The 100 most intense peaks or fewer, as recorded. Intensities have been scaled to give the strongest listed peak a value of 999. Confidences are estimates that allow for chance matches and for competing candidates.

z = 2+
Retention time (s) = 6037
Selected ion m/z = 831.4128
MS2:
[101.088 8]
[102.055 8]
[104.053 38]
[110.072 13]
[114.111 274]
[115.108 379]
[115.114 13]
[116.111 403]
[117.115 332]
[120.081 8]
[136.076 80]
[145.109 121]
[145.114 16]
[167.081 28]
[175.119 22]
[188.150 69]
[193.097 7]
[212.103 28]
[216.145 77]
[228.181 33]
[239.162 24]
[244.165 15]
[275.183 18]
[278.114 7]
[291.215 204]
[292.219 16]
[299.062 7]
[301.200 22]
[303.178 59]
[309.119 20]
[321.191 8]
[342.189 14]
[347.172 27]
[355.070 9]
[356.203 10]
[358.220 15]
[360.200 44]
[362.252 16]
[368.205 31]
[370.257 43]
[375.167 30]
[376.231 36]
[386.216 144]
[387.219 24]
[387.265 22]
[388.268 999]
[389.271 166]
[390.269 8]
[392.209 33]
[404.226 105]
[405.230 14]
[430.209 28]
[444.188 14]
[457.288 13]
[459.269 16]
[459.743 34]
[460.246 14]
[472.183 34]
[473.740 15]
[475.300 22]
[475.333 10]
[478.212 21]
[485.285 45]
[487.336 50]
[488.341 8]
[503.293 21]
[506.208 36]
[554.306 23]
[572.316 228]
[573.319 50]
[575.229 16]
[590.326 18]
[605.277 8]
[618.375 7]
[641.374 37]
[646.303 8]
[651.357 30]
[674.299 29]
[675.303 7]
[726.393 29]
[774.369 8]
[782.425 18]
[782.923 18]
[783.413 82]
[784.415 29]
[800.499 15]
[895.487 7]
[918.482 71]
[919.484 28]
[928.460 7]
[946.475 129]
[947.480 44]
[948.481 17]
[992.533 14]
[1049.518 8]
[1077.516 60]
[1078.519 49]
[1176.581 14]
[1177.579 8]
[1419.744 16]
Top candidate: [iTRAQ4plex]-ASTVS[Phospho]PGGYMVPK[iTRAQ4plex], probability 99%
Calculated monoisotopic mass: 1660.8139 Da
Bond coverage: 10 of 12
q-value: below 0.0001
Protein's organism: Mus musculus
Order taken from the database: G7-Y9
Ion assignments: [(388.268, "y2"), (116.111, "reporter ion"), (115.108, "reporter ion"), (117.115, "reporter ion"), (114.111, "reporter ion"), (572.316, "b5-98"), (291.215, "y1"), (389.271, "y2 isotope"), (386.216, "b3-18"), (946.475, "b9-98"), (145.109, "whole tag"), (404.226, "b3"), (783.413, "b8-98"), (136.076, "Imm-Y"), (216.145, "b1"), (188.150, "a1"), (1077.516, "b10-98"), (303.178, "b2"), (487.336, "y3"), (573.319, "b5-98 isotope"), (1078.519, "b10-98 isotope"), (485.285, "b4-18"), (947.480, "b9-98 isotope"), (370.257, "y2-18"), (104.053, "Imm-M"), (376.231, "a3"), (506.208, "internal PGGYM"), (375.167, "internal PGGY"), (726.393, "b7-98"), (784.415, "b8-98 isotope"), (212.103, "internal PGG"), (387.219, "b3-18 isotope"), (475.300, "a4"), (503.293, "b4"), (782.425, "parent-98^2"), (275.183, "a2"), (782.923, "parent-98^2 isotope"), (948.481, "b9-98 2nd isotope"), (292.219, "y1 isotope"), (405.230, "b3 isotope"), (1176.581, "b11-98"), (992.533, "y8"), (115.114, "reporter ion"), (1177.579, "b11-98 isotope"), (605.277, "internal PGGYMV"), (488.341, "y3 isotope"), (895.487, "y7"), (618.375, "y4"), (278.114, "internal GGY")]

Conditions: The sample was obtained from Mus musculus. The sample: material: primary astrocytes; extract: singly phosphorylated peptides; fraction: 2. Enzyme used for proteolysis: trypsin. Source instrument: Q Exactive.